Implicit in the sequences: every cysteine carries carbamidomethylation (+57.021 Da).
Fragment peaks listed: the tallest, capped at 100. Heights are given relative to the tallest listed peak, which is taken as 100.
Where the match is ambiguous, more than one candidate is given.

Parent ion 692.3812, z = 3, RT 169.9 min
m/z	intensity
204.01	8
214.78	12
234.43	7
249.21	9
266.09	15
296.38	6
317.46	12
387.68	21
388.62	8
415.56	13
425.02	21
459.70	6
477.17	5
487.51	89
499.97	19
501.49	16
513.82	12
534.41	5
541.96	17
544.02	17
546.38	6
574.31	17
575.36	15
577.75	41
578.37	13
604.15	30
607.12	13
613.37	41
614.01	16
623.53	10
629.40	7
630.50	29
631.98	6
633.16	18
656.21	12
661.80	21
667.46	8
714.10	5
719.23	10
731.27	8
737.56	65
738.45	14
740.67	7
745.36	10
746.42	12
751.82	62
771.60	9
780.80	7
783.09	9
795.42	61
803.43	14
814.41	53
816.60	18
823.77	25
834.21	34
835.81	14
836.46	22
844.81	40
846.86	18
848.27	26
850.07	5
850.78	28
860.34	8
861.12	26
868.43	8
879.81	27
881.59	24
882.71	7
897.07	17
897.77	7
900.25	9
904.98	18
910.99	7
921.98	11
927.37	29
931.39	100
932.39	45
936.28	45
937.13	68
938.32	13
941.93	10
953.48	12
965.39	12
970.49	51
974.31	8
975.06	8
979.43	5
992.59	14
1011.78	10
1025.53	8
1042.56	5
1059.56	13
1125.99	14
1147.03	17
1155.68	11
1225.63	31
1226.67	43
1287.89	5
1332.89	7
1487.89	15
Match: TLVEPACGAALAAIYSGLLGK
Chance of being right: 99%
Modified residues: only the fixed ones
Elemental formula: C93H155N23O28S
Theoretical neutral mass: 2074.1133 Da
Precursor mass error: +4.1 ppm
Matched intensity: 35%
Bond coverage: 12 of 20
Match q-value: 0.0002
Protein match: L-serine deaminase (SDSL, A5PKH5)
Protein positions: 270-290
Protein's organism: Bos taurus
Measured neutral mass: 2074.122 Da
Peaks accounted for: 317.46 is y3; 487.51 is y5; 574.31 is y6; 737.56 is y7; 850.78 is y8; 992.59 is y10; 931.39 is y19^2; 771.60 is b7; 970.49 is b10; 577.75 is b12^2; 1225.63 is b13; 613.37 is b13^2; 751.82 is b15^2; 823.77 is b17^2; 965.39 is b20^2; 1287.89 is y14-NH3; 296.38 is b3-H2O; 814.41 is b17-H2O^2; 881.59 is y18^2 or b9-H2O; 738.45 is y7 isotope

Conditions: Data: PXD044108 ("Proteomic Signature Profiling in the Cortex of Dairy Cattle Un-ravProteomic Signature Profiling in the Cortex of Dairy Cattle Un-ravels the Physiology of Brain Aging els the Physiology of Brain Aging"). Source species: Bos taurus. SDS lysis, sonication, trypsin digestion on S-Trap filters; nanoUPLC C18 column, 201 min gradient, LTQ Orbitrap XL, DDA with CID top 10; label-free quantification. Sample conditions: material: brain cortex; health: healthy; treatment: adult (7-12 years). Digestion of the proteins employed trypsin. Which fragmentation method? CID. Fragments were measured at unit resolution, so match them within 0.5 m/z.